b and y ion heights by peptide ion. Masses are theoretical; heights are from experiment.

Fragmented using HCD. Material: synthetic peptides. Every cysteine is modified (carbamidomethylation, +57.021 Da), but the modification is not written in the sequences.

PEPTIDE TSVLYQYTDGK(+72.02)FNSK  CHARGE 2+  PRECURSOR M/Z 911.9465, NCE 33
- 147.113, 999 (y1)
- 288.155, 909 (b3)
- 495.256, 656 (y4)
- 1131.532, 579 (y9)
- 752.394, 566 (y6)
- 968.468, 475 (y8)
- 189.087, 402 (b2)
- 348.188, 389 (y3)
- 401.239, 338 (b4)
- 1422.654, 307 (y11)
- 1328.637, 295 (b11)
- 234.145, 293 (y2)
- 867.421, 287 (y7)
- 1259.590, 212 (y10)
- 695.372, 94 (y5)
- 1535.738, 64 (y12)
- 564.303, 54 (b5)
- 795.378, 52 (b13++)
- 434.214, 45 (y7++)

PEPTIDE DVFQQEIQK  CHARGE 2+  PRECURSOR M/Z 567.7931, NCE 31
- 147.113, 999 (y1)
- 645.357, 751 (y5)
- 215.103, 742 (b2)
- 920.484, 733 (y7)
- 773.415, 318 (y6)
- 275.171, 293 (y2)
- 517.298, 253 (y4)
- 388.255, 200 (y3)
- 460.745, 195 (y7++)
- 490.230, 87 (b4)
- 362.171, 81 (b3)
- 618.288, 12 (b5)
- 988.473, 6 (b8)

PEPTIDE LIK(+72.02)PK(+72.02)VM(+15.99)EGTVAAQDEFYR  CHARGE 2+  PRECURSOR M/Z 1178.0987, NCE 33
- 964.957, 999 (y16++)
- 1256.591, 911 (y11)
- 999.453, 855 (y8)
- 427.292, 599 (b3)
- 1631.737, 567 (y14)
- 614.293, 534 (y4)
- 1532.669, 525 (y13)
- 1928.906, 495 (y16)
- 1385.633, 487 (y12)
- 175.119, 461 (y1)
- 1098.521, 441 (y9)
- 928.416, 436 (y7)
- 1199.569, 357 (y10)
- 1065.015, 230 (y17++)
- 857.379, 199 (y6)
- 485.251, 190 (y3)
- 227.175, 174 (b2)
- 729.320, 124 (y5)
- 338.182, 117 (y2)

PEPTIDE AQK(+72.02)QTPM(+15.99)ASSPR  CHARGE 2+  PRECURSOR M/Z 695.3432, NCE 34
- 761.361, 999 (y7)
- 862.409, 602 (y8)
- 400.219, 514 (b3)
- 990.467, 496 (y9)
- 1190.583, 330 (y10)
- 200.103, 266 (b2)
- 272.172, 152 (y2)
- 517.273, 149 (y5)
- 595.795, 130 (y10++)
- 359.204, 130 (y3)
- 446.236, 127 (y4)
- 381.184, 93 (y7++)
- 175.119, 59 (y1)
- 629.325, 48 (b5)
- 431.708, 29 (y8++)
- 664.308, 27 (y6)
- 528.278, 24 (b4)

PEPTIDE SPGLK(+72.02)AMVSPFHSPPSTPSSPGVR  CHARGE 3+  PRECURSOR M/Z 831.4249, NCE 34
- 1081.564, 999 (y11)
- 541.285, 590 (y11++)
- 1168.596, 435 (y12)
- 175.119, 399 (y1)
- 984.511, 335 (y10)
- 242.114, 283 (b3)
- 699.378, 209 (y7)
- 355.198, 182 (b4)
- 1159.578, 159 (b23++)
- 185.092, 155 (b2)
- 969.481, 148 (y19++)
- 868.442, 146 (y17++)
- 1069.539, 129 (y20++)
- 887.458, 99 (y9)
- 1305.655, 96 (y13)
- 856.460, 91 (b8)
- 555.314, 86 (b5)
- 775.392, 85 (y15++)
- 818.908, 82 (y16++)
- 653.331, 80 (y13++)
- 989.491, 79 (b19++)
- 1324.672, 75 (b12)
- 1154.591, 66 (y22++)
- 1411.704, 65 (b13)
- 662.840, 64 (b12++)
- 626.351, 62 (b6)
- 757.391, 62 (b7)
- 492.759, 61 (y10++)
- 428.262, 57 (y4)
- 943.492, 56 (b9)
- 933.962, 54 (y18++)
- 1187.613, 47 (b11)
- 379.199, 36 (b7++)
- 1636.808, 35 (y16)
- 1040.544, 34 (b10)
- 706.356, 30 (b13++)

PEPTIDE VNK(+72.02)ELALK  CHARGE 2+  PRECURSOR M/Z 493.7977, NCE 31
- 147.113, 999 (y1)
- 773.477, 425 (y6)
- 887.520, 412 (y7)
- 331.234, 300 (y3)
- 573.361, 277 (y5)
- 260.197, 184 (y2)
- 444.318, 184 (y4)
- 214.119, 134 (b2)
- 387.242, 98 (y6++)
- 543.277, 41 (b4)
- 840.483, 14 (b7)
- 656.361, 7 (b5)

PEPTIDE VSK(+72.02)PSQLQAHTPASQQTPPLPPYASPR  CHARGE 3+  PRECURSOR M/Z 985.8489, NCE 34
- 1094.599, 999 (y10)
- 787.410, 587 (y7)
- 547.803, 477 (y10++)
- 997.547, 305 (y9)
- 394.208, 277 (y7++)
- 1195.647, 163 (y11)
- 1706.886, 108 (y16)
- 1249.654, 95 (b11)
- 690.357, 94 (y6)
- 175.119, 78 (y1)
- 900.494, 66 (y8)
- 272.172, 52 (y2)
- 387.224, 47 (b3)
- 1285.161, 46 (y24++)
- 430.241, 42 (y4)
- 1323.706, 37 (y12)
- 345.682, 34 (y6++)
- 1148.606, 33 (b10)
- 625.330, 31 (b11++)
- 1504.775, 28 (b14)
- 593.304, 28 (y5)
- 1861.940, 22 (b17)
- 359.204, 21 (y3)
- 1263.653, 20 (b23++)
- 1609.833, 18 (y15)

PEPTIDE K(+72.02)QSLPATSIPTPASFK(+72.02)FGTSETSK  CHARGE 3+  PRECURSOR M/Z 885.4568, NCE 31
- 729.859, 999 (y13++)
- 973.517, 967 (b17++)
- 856.405, 829 (y8)
- 1163.594, 758 (y22++)
- 329.182, 611 (b2)
- 529.298, 518 (b4)
- 1056.521, 450 (y9)
- 709.336, 383 (y7)
- 416.214, 301 (b3)
- 828.909, 299 (y15++)
- 313.679, 296 (b5++)
- 335.193, 278 (y3)
- 1458.711, 253 (y13)
- 147.113, 220 (y1)
- 1559.759, 209 (y14)
- 1290.621, 159 (y11)
- 998.552, 156 (b9)
- 798.436, 140 (b7)
- 697.388, 140 (b6)
- 464.235, 133 (y4)
- 551.267, 120 (y5)
- 1203.589, 91 (y10)
- 1361.658, 85 (y12)
- 1656.812, 75 (y15)
- 528.764, 72 (y9++)
- 780.383, 59 (y14++)
- 234.145, 58 (y2)
- 276.137, 46 (y5++)

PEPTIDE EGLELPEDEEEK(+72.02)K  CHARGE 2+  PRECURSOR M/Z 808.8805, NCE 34
- 1075.479, 999 (y8)
- 300.155, 239 (b3)
- 187.071, 187 (b2)
- 429.198, 160 (b4)
- 1188.563, 150 (y9)
- 347.229, 142 (y2)
- 538.243, 121 (y8++)
- 849.384, 113 (y6)
- 734.357, 110 (y5)
- 476.271, 72 (y3)
- 605.314, 59 (y4)
- 978.426, 57 (y7)
- 1317.606, 50 (y10)
- 147.113, 39 (y1)
- 542.282, 27 (b5)
- 594.785, 14 (y9++)
- 1012.447, 13 (b9)

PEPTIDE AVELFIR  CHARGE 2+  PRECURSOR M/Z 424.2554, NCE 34
- 677.398, 999 (y5)
- 548.355, 432 (y4)
- 175.119, 371 (y1)
- 171.113, 290 (b2)
- 435.271, 287 (y3)
- 288.203, 118 (y2)
- 300.155, 39 (b3)
- 776.466, 34 (y6)

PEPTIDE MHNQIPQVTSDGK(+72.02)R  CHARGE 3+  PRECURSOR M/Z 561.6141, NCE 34
- 735.363, 999 (y6)
- 624.292, 733 (b5)
- 634.315, 582 (y5)
- 432.257, 562 (y3)
- 511.208, 521 (b4)
- 834.432, 514 (y7)
- 547.283, 256 (y4)
- 269.107, 238 (b2)
- 849.404, 187 (b7)
- 175.119, 157 (y1)
- 383.150, 138 (b3)
- 1059.543, 138 (y9)
- 962.490, 100 (y8)
- 530.275, 97 (y9++)
- 626.293, 61 (b11++)
- 721.345, 56 (b6)
- 948.472, 48 (b8)
- 425.205, 45 (b7++)
- 368.185, 28 (y6++)
- 474.740, 24 (b8++)
- 312.650, 18 (b5++)
- 317.661, 14 (y5++)
- 361.176, 13 (b6++)

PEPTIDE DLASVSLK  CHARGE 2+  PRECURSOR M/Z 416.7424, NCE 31
- 604.366, 999 (y6)
- 229.118, 303 (b2)
- 533.329, 292 (y5)
- 347.229, 110 (y3)
- 147.113, 108 (y1)
- 260.197, 92 (y2)
- 446.297, 66 (y4)
- 300.155, 35 (b3)
- 359.229, 20 (y7++)
- 717.451, 11 (y7)
- 267.168, 2 (y5++)
- 686.372, 2 (b7)
- 302.687, 1 (y6++)

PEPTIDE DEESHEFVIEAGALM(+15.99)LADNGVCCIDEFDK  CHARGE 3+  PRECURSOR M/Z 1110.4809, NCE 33
- 973.390, 999 (b8)
- 874.321, 459 (b7)
- 727.253, 443 (b6)
- 672.291, 377 (b12++)
- 653.278, 366 (y5)
- 1414.612, 357 (b13)
- 1215.516, 344 (b10)
- 1286.554, 320 (b11)
- 1356.556, 314 (y11)
- 409.208, 304 (y3)
- 262.140, 286 (y2)
- 608.262, 243 (b10++)
- 1343.575, 240 (b12)
- 538.251, 217 (y4)
- 147.113, 202 (y1)
- 1471.583, 133 (y12)
- 598.210, 128 (b5)
- 643.780, 109 (b11++)
- 707.810, 103 (b13++)
- 245.077, 98 (b2)
- 766.362, 94 (y6)
- 543.741, 78 (b9++)